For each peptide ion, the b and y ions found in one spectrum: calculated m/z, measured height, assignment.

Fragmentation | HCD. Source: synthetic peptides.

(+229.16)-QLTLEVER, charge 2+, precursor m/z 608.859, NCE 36
175.119 100 <y1>, 304.162 10 <y2>, 358.229 51 <b1>, 403.230 40 <y3>
471.313 22 <b2>, 532.273 6 <y4>, 572.361 37 <b3>, 645.357 9 <y5>
685.445 34 <b4>, 746.404 20 <y6>, 814.487 83 <b5>, 859.488 34 <y7>
913.556 22 <b6>, 1042.598 23 <b7>

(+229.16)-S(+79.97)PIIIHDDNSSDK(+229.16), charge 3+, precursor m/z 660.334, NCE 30
376.276 71 <y1>, 397.169 75 <b1>, 485.770 26 <b6(2+)>, 491.303 26 <y2>
543.283 34 <b7(2+)>, 573.765 100 <y8(2+)>, 578.335 48 <y3>, 600.797 34 <b8(2+)>
607.305 40 <b3>, 630.307 27 <y9(2+)>, 657.818 26 <b9(2+)>, 665.367 45 <y4>
686.849 11 <y10(2+)>, 701.334 9 <b10(2+)>, 720.389 65 <b4>, 779.410 35 <y5>
791.917 24 <y12(2+)>, 802.364 6 <b12(2+)>, 833.474 69 <b5>, 894.437 42 <y6>
1009.464 61 <y7>, 1146.522 19 <y8>, 1259.607 4 <y9>

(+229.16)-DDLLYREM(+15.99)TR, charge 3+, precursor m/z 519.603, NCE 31
175.119 25 <y1>, 460.224 100 <b2>, 503.282 12 <b6(2+)>, 549.292 75 <y8(2+)>
567.803 12 <b7(2+)>, 573.308 62 <b3>, 686.392 38 <b4>

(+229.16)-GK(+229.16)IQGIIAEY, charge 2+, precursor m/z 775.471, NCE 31
182.081 3 <y1>, 311.124 2 <y2>, 382.161 1 <y3>, 471.810 23 <b5(2+)>
495.245 1 <y4>, 528.352 89 <b6(2+)>, 584.895 98 <b7(2+)>, 620.413 86 <b8(2+)>
644.450 3 <b2>, 684.934 100 <b9(2+)>, 757.534 4 <b3>, 885.592 5 <b4>
942.614 6 <b5>, 1055.698 13 <b6>, 1168.782 8 <b7>, 1239.819 4 <b8>
1368.861 1 <b9>

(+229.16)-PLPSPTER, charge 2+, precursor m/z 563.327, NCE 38
175.119 100 <y1>, 304.162 6 <y2>, 327.223 7 <b1>, 440.307 92 <b2>
502.262 13 <y4>, 537.360 3 <b3>, 589.294 7 <y5>, 624.392 69 <b4>
686.347 93 <y6>, 799.431 14 <y7>, 822.492 16 <b6>, 951.535 35 <b7>

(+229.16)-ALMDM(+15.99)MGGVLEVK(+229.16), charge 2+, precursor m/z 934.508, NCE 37
301.207 65 <b1>, 376.276 82 <y1>, 414.291 59 <b2>, 475.344 52 <y2>
545.332 28 <b3>, 604.387 32 <y3>, 660.359 100 <b4>, 717.471 32 <y4>
807.394 6 <b5>, 816.539 7 <y5>, 873.561 13 <y6>, 930.582 30 <y7>
938.435 2 <b6>, 995.456 3 <b7>, 1052.478 8 <b8>, 1061.623 17 <y8>
1151.546 6 <b9>, 1208.658 3 <y9>, 1264.630 3 <b10>, 1393.673 4 <b11>
1492.741 2 <b12>

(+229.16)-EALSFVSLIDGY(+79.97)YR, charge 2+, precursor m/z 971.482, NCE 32
175.119 28 <y1>, 338.182 6 <y2>, 359.213 29 <b1>, 430.250 32 <b2>
543.334 30 <b3>, 630.366 23 <b4>, 638.233 100 <y4>, 753.260 12 <y5>
777.434 21 <b5>, 866.344 8 <y6>, 876.503 29 <b6>, 963.535 19 <b7>
979.428 8 <y7>, 1066.460 23 <y8>, 1076.619 13 <b8>, 1165.529 8 <y9>
1189.703 10 <b9>, 1304.730 27 <b10>, 1312.597 10 <y10>, 1399.629 21 <y11>
1512.713 5 <y12>, 1583.750 10 <y13>